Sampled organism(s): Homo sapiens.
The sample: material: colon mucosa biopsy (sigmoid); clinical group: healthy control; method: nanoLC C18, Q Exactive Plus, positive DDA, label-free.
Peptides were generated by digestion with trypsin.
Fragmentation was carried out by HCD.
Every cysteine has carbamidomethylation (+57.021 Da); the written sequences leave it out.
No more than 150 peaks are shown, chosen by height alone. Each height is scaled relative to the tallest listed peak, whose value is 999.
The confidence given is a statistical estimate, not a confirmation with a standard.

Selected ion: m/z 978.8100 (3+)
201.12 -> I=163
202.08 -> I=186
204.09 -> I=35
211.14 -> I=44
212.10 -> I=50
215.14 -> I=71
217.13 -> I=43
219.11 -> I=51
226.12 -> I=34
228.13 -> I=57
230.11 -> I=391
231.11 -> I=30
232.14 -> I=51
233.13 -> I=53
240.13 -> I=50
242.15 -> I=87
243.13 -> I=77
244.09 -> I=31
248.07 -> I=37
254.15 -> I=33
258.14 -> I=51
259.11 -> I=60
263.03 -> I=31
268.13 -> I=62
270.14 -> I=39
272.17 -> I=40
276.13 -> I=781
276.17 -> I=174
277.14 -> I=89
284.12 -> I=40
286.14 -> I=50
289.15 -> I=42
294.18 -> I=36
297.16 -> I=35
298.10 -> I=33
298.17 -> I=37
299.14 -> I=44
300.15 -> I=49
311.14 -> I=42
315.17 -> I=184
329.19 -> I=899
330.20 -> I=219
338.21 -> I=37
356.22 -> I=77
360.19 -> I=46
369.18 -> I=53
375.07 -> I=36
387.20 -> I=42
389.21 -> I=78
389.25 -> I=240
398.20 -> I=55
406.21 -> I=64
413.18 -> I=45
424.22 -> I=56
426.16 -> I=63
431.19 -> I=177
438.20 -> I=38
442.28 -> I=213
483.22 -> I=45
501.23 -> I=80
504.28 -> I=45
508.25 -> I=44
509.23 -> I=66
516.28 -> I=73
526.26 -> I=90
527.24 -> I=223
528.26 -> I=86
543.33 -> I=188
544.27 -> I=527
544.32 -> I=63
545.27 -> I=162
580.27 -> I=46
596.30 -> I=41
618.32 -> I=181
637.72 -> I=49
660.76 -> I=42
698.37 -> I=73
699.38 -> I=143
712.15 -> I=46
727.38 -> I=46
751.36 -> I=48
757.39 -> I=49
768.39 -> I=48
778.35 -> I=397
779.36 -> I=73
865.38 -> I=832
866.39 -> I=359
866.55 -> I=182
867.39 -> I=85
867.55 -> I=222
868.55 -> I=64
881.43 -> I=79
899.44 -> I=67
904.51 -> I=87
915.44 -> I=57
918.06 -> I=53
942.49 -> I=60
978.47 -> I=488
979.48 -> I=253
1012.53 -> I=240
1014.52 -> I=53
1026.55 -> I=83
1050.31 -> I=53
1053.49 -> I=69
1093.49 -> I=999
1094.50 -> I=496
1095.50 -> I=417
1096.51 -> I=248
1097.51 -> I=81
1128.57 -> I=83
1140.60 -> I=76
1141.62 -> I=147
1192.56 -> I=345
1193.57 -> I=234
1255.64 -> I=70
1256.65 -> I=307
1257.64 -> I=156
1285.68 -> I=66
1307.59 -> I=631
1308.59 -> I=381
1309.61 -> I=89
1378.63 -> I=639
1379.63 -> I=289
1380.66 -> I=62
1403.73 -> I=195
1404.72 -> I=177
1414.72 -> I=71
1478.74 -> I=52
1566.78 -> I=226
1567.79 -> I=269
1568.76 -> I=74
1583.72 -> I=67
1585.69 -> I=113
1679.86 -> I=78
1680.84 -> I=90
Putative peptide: TQSNLPTSLEGLSNLADVDLSCNDLTR as its M+1 isotope (80%) / TQSNLPTSLEGLSN(deam)LADVDLSCNDLTR (10%)
The 1 Da shift has two readings: isotope or deamidation.
Organism: Homo sapiens; Measured neutral mass: 2933.408 Da (M+1 peak)
Annotation for the first candidate:
201.12 → internal-SL
202.08 → internal-SN
211.14 → internal-LP
212.10 → b_2-H2O
215.14 → internal-LT
228.13 → internal-NL
230.11 → b_2
231.11 → b_2 M+1
240.13 → internal-GLS-H2O
243.13 → internal-LE
248.07 → internal-SC
258.14 → internal-GLS
276.17 → y_2
286.14 → internal-PTS
289.15 → a_3
299.14 → b_3-H2O
300.15 → internal-LEG
315.17 → internal-SNL
389.25 → y_3
413.18 → b_4-H2O
431.19 → b_4
504.28 → y_4
516.28 → a_5
526.26 → b_5-H2O
527.24 → b_5-NH3
528.26 → internal-PTSLE
544.27 → b_5
545.27 → b_5 M+1
618.32 → y_5
778.35 → y_6
865.38 → y_7
866.39 → y_7 M+1
867.39 → y_7 M+2
942.49 → b_9
1093.49 → y_9
1094.50 → y_9 M+1
1095.50 → y_9 M+2
1096.51 → y_9 M+3
1192.56 → y_10
1307.59 → y_11
1308.59 → y_11 M+1
1378.63 → y_12
1379.63 → y_12 M+1